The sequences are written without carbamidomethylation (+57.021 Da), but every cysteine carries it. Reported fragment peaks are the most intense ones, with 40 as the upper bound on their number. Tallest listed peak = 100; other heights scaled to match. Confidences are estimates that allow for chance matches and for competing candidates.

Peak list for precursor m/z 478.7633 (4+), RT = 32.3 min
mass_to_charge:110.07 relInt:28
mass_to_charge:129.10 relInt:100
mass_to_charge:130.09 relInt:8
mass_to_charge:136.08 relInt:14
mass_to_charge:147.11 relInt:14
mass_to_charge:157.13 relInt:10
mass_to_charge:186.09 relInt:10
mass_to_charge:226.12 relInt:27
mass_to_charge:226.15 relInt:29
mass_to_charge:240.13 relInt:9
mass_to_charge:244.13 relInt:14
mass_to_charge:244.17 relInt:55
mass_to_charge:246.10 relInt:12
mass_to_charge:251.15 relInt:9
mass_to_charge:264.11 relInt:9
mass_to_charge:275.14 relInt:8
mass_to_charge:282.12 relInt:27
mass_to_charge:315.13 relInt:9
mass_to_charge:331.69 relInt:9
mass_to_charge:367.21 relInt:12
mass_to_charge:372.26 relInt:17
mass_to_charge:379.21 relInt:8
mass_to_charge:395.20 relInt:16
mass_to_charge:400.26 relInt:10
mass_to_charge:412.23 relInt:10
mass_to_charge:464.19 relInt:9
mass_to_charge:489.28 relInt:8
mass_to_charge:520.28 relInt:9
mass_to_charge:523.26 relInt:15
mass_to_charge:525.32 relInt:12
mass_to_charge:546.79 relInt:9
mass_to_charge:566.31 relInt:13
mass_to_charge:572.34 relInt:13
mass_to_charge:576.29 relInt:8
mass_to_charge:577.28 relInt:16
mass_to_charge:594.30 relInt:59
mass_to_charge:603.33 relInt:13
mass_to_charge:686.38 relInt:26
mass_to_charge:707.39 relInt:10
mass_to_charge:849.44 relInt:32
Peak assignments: 147.11 (y1); 244.17 (y2); 372.26 (y3); 572.34 (y5); 686.38 (y6); 849.44 (y7); 489.28 (y8(2+)); 546.79 (y9(2+)); 603.33 (y10(2+)); 282.12 (b3); 395.20 (b4); 523.26 (b5); 594.30 (b6); 707.39 (b7); 129.10 (y1-H2O); 130.09 (y1-NH3); 226.15 (y2-H2O); 264.11 (b3-H2O); 576.29 (b6-H2O); 577.28 (b6-NH3); 367.21 (a4); 566.31 (a6); 186.09 (internal NA); 244.13 (internal DK); 251.15 (internal HI); 315.13 (internal NAE); 379.21 (internal HIQ); 520.28 (internal LDKY); 110.07 (imm. H); 136.08 (imm. Y)
Proposed peptides:
1) GSHIQALLDKYNAEKPK	0.99
Modified residues: none; Monoisotopic mass: 1911.0214 Da; Precursor mass error: +1.4 ppm; Bonds covered: 13 of 16; Protein's organism: Homo sapiens; Neutral mass: 1911.024 Da; Stretches of unproven order: G1-H3, A13-E14

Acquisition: The sample originates from Homo sapiens. Fragmentation: HCD.